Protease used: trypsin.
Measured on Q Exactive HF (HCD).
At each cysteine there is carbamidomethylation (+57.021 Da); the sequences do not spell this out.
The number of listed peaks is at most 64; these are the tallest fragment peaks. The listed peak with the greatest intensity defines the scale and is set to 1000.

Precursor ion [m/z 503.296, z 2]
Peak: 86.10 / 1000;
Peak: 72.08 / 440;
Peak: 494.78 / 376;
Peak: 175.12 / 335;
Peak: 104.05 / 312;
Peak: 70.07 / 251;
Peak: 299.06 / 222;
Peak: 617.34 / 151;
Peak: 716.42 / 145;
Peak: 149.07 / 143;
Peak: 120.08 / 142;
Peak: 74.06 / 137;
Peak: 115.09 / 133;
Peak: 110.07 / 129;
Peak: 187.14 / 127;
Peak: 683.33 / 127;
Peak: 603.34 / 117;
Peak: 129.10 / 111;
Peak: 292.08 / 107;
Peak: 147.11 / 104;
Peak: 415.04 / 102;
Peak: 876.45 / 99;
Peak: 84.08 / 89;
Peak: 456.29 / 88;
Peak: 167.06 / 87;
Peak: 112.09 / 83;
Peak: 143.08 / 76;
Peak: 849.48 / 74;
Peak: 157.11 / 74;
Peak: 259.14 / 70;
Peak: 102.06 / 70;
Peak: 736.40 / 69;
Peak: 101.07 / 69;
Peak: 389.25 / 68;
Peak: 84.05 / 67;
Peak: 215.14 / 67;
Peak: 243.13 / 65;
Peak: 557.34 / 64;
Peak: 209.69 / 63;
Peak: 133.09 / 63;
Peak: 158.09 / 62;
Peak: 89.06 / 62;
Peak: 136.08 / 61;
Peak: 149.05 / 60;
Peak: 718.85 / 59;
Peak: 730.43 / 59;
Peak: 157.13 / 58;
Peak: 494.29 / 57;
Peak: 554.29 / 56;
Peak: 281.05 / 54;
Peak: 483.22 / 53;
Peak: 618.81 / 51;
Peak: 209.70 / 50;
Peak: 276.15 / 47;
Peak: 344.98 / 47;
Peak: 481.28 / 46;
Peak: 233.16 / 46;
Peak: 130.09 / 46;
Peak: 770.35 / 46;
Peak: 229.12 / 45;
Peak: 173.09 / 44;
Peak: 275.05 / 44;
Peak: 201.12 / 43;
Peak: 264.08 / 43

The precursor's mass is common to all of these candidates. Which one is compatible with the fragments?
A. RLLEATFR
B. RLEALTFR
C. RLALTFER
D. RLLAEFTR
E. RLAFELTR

RLAFELTR, option E. Per candidate, the matched b and y ions number 3 for A, 3 for B, 3 for C, 4 for D and 6 for E.

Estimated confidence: 0.99
Annotation: 175.12 -> y1; 389.25 -> y3; 736.40 -> y6; 849.48 -> y7; 617.34 -> b5; 730.43 -> b6; 157.11 -> y1-H2O; 158.09 -> y1-NH3; 259.14 -> y2-NH3; 494.29 -> precursor-H2O²⁺; 494.78 -> precursor-NH3²⁺; 74.06 -> imm. T; 84.05 -> imm. E-H2O; 86.10 -> imm. L/I; 102.06 -> imm. E; 112.09 -> imm. R-NH3; 120.08 -> imm. F